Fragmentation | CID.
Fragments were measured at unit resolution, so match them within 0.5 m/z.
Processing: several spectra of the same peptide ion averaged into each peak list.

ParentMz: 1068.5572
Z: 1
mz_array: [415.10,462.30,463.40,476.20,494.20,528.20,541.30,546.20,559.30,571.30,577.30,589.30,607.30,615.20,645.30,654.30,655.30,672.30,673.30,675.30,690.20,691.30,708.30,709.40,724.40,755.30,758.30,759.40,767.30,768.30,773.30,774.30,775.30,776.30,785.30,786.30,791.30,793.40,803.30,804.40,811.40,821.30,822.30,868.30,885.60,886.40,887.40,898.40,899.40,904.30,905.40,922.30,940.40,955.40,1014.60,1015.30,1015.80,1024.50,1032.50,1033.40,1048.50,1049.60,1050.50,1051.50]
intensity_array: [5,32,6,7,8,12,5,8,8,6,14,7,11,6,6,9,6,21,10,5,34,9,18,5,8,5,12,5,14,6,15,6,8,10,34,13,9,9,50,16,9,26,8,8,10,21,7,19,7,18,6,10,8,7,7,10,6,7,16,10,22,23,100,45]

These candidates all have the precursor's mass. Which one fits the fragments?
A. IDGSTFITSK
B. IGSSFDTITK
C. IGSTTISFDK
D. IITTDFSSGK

Which one? B, IGSSFDTITK. Number of matched b and y ions: 2 for A, 10 for B, 4 for C and 3 for D.

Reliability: 99%
Peak assignments: y4 462.30, y4 13C 463.40, y5 577.30, b6 607.30, b7-H2O 690.20, b7-H2O 13C 691.30, b7 708.30, b7 13C 709.40, y6 724.40, y7-H2O or a8 793.40, b8-H2O 803.30, b8-H2O 13C 804.40, y7 811.40, b8 821.30, b8 13C 822.30, y8 898.40, y8 13C 899.40, precursor-H2O 1050.50